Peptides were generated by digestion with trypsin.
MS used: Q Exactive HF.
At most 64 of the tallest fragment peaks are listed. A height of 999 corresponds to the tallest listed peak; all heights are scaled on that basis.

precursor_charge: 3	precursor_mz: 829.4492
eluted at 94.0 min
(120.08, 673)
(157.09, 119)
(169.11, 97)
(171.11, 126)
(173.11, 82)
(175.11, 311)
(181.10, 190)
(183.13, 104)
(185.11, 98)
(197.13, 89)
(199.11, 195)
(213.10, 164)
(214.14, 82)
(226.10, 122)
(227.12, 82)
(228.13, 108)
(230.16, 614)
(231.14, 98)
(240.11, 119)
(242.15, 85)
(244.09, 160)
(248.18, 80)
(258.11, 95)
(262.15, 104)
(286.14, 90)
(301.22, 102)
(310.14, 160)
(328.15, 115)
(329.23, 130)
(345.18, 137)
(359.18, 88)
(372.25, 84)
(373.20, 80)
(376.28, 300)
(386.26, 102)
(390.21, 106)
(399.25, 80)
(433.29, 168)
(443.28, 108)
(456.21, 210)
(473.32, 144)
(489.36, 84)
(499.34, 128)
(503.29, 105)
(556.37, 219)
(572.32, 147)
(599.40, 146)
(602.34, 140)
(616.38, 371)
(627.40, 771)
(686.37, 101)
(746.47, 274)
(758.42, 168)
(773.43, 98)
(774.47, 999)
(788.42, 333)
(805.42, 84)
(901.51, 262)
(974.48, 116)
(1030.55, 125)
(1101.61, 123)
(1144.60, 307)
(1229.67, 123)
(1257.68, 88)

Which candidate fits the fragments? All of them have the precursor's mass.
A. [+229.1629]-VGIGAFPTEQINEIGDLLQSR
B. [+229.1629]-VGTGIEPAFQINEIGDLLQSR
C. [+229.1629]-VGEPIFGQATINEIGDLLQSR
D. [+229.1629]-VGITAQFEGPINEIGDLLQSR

A, namely [+229.1629]-VGIGAFPTEQINEIGDLLQSR.

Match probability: 99%
Matched peaks: [(774.47, "b6"), (627.40, "b5"), (120.08, "imm. F"), (616.38, "y5"), (788.42, "y7"), (1144.60, "y10"), (746.47, "a6"), (901.51, "y8"), (556.37, "b4"), (456.21, "internal-PTEQ"), (244.09, "internal-NE"), (599.40, "a5"), (499.34, "b3"), (1030.55, "y9"), (1101.61, "b9"), (1229.67, "b10"), (328.15, "internal-PTE"), (228.13, "internal-IN"), (390.21, "y3"), (503.29, "y4"), (262.15, "y2"), (386.26, "b2"), (286.14, "internal-IGD"), (1257.68, "y11"), (242.15, "internal-QI")]